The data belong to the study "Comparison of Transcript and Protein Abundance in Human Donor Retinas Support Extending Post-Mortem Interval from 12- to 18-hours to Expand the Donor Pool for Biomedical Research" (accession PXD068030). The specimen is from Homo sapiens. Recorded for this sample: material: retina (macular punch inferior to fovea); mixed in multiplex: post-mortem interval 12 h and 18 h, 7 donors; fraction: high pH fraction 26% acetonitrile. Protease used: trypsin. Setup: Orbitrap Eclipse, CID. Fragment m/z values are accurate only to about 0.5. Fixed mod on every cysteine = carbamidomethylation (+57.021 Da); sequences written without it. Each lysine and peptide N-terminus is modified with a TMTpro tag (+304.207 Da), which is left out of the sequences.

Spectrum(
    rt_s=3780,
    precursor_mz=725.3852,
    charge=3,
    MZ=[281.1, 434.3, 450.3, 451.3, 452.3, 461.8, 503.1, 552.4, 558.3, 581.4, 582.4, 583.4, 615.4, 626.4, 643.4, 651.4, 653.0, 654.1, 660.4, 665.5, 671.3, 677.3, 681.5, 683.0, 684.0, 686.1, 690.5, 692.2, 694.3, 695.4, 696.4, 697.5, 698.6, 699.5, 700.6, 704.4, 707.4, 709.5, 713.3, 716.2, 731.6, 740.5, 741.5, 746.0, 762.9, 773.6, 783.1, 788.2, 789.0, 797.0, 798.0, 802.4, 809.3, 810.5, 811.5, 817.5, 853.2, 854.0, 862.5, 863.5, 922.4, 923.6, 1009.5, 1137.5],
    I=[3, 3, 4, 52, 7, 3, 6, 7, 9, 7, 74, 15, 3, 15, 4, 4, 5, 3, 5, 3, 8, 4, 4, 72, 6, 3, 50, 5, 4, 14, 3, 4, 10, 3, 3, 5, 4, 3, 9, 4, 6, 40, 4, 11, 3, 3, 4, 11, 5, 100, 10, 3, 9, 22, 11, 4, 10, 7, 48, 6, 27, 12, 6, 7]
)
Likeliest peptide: ESCQISQNLDIMK
Match confidence: 99%
Mods: only the fixed ones | Molecular formula: C79[13C]14H158N20[15N]4O30S2 | Share of listed intensity explained: 62% | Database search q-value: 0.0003 | Measured neutral mass: 2173.134 Da | Order taken from the database: E1-Q4
Peak annotations: 451.3: y1, 452.3: y1 isotope, 582.4: y2, 626.4: b8^2+, 683.0: b9^2+, 695.4: y3, 696.4: y3 isotope, 740.5: b10^2+, 797.0: b11^2+, 809.3: b4, 810.5: y4, 811.5: y4 isotope, 862.5: b12^2+, 922.4: b5, 1009.5: b6, 1137.5: b7